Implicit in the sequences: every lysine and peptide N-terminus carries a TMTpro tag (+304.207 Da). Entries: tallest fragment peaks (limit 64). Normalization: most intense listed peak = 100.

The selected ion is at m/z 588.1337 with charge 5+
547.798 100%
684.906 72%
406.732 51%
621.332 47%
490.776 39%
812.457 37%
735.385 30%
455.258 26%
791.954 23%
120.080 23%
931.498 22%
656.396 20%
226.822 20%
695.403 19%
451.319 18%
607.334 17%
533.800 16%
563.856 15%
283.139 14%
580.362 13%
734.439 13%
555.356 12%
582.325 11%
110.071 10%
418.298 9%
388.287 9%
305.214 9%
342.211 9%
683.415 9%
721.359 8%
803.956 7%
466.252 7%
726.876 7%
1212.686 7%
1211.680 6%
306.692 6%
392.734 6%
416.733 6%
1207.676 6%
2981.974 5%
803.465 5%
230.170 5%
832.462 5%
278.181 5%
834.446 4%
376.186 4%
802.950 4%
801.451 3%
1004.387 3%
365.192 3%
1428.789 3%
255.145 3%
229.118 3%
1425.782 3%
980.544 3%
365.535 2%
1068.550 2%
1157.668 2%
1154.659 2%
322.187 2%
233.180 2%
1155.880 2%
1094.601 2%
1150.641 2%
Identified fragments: {"451.319": "y1 +K", "580.362": "y2 +E", "563.856": "y4^2 +NK", "656.396": "y7^2 +GGA", "684.906": "y8^2 +G", "734.439": "y9^2 +V", "791.954": "y10^2 +D", "418.298": "b1 +L", "555.356": "b2 +H", "278.181": "b2^2", "306.692": "b3^2 +G", "683.415": "b4 +A", "342.211": "b4^2", "812.457": "b5 +E", "406.732": "b5^2", "455.258": "b6^2 +P", "980.544": "b7 +A", "490.776": "b7^2", "547.798": "b8^2 +N", "621.332": "b9^2 +F", "735.385": "b11^2 +LD", "726.876": "b11-17^2", "229.118": "internal LD", "283.139": "internal PAN", "376.186": "internal FLD", "110.071": "Imm-H", "120.080": "Imm-F", "305.214": "cleaved tag"}
Possible sequences:
1. LHGAEPANFLDVGGGANKEK, almost certain, 99%
Theoretical neutral mass: 2935.6337 Da; Precursor error: -0.6 ppm; Backbone bonds with an ion: 16 of 19; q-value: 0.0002; Source protein: Succinate--CoA ligase [ADP-forming] subunit beta (sucC, Q6MGW1); Residues: 278-297; Species: Bdellovibrio bacteriovorus; Neutral mass: 2935.632 Da

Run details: Sample organism: Bdellovibrio bacteriovorus HD100. Experimental condition: strain: HD100 and K-12 MG1655; material: cell pellet; genotype: wild type; medium: Ca/HEPES buffer. Protease for the digest: trypsin. The instrument in this experiment was Orbitrap Fusion Lumos.